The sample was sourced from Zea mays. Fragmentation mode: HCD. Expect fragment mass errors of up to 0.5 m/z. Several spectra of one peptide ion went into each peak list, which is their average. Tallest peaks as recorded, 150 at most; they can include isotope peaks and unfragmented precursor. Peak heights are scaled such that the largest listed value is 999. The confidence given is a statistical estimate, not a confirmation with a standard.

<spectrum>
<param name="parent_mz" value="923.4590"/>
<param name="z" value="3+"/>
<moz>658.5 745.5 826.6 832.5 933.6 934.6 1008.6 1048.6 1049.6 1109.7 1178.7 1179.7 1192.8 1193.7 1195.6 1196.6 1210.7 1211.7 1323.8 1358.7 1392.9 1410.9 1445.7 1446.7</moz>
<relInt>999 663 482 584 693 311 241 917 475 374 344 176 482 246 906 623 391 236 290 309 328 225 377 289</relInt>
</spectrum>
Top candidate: TIAVGDRLPDATLSYFDTSSPDGELK
Estimated probability: 90%
Also possible: none
Theoretical neutral mass: 2767.3552 Da
Peaks accounted for:
- 658.5: y6
- 745.5: y7
- 832.5: y8
- 933.6: y9
- 1048.6: y10
- 1195.6: y11
- 1358.7: y12
- 1445.7: y13
- 1192.8: y22 2+
- 826.6: b8
- 1109.7: b11
- 1210.7: b12
- 1323.8: b13
- 1410.9: b14
- 1392.9: b14-H2O
- 934.6: y9 iso1
- 1049.6: y10 iso1
- 1196.6: y11 iso1
- 1211.7: b12 iso1
- 1446.7: y13 iso1